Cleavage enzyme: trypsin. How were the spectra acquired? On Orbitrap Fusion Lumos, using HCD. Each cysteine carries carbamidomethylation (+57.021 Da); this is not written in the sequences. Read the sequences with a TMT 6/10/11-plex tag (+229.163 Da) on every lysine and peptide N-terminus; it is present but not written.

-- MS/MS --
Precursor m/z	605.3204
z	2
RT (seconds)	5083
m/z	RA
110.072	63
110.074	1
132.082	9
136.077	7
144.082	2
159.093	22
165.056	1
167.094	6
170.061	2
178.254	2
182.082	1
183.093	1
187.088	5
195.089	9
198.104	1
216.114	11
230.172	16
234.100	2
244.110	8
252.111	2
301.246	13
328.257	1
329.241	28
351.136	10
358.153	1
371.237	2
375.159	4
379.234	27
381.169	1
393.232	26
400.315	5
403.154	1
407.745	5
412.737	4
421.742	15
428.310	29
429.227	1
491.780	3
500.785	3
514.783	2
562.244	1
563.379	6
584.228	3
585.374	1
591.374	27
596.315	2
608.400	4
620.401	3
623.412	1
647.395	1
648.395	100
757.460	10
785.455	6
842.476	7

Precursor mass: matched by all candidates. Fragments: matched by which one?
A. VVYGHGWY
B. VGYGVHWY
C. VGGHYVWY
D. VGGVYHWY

Candidate A: VVYGHGWY.

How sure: very high
Explained peaks:
- 182.082: y1
- 562.244: y4
- 329.241: b1
- 428.310: b2
- 591.374: b3
- 648.395: b4
- 785.455: b5
- 393.232: b5^2
- 842.476: b6
- 421.742: b6^2
- 514.783: b7^2
- 412.737: b6-H2O^2
- 301.246: a1
- 400.315: a2
- 563.379: a3
- 620.401: a4
- 757.460: a5
- 596.315: prec-H2O^2
- 167.094: GH-CO internal
- 195.089: GH internal
- 216.114: GW-CO internal
- 244.110: GW internal
- 252.111: GHG internal
- 358.153: YGH internal
- 381.169: HGW internal
- 110.072: immonium H
- 136.077: immonium Y
- 159.093: immonium W
- 230.172: cleaved tag